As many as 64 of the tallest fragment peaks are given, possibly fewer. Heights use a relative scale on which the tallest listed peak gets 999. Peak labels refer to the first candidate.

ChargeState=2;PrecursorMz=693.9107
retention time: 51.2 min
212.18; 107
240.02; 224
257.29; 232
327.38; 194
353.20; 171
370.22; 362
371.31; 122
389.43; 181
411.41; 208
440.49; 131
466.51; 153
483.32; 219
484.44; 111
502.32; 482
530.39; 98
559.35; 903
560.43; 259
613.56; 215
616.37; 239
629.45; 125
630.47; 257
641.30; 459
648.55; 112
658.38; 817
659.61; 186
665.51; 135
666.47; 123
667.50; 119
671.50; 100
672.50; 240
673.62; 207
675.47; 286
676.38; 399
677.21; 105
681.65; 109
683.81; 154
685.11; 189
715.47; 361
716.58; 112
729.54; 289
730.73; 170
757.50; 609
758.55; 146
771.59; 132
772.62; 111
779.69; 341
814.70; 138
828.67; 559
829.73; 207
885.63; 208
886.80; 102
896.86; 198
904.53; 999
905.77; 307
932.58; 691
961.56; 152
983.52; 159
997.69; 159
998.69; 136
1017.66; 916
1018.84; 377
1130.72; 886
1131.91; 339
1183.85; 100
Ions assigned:
257.29 b2
353.20 b3-NH3
370.22 b3
371.31 b3 13C
483.32 b4
502.32 y6
559.35 y7
560.43 y7 13C
630.47 b5
658.38 y8
685.11 prec-H2O++
729.54 b6
730.73 b6 13C
757.50 y9
758.55 y9 13C
828.67 b7
829.73 b7 13C
885.63 b8
886.80 b8 13C
904.53 y10
1017.66 y11
1018.84 y11 13C
1130.72 y12
1131.91 y12 13C
1183.85 b12
Peptide matches:
#1 (+57.02)-AKIIFVVGGPGSGK - 80%
#2 AK(+57.02)IIFVVGGPGSGK - 10%
Protein: Adenylate kinase isoenzyme 1 (Ak1, Q9R0Y5)
Residues: 8-21
Organism: Mus musculus
Observed mass: 1385.807 Da

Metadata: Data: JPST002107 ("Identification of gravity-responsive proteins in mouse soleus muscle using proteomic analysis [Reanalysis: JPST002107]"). Species of origin: Mus musculus. Conditions of this sample: strain: C57BL/6J; material: soleus muscle; treatment: spaceflight. Digestion of the proteins employed trypsin. MS/MS acquired on LTQ Orbitrap Elite. Fragment masses are of low resolution, good to about 0.5 m/z.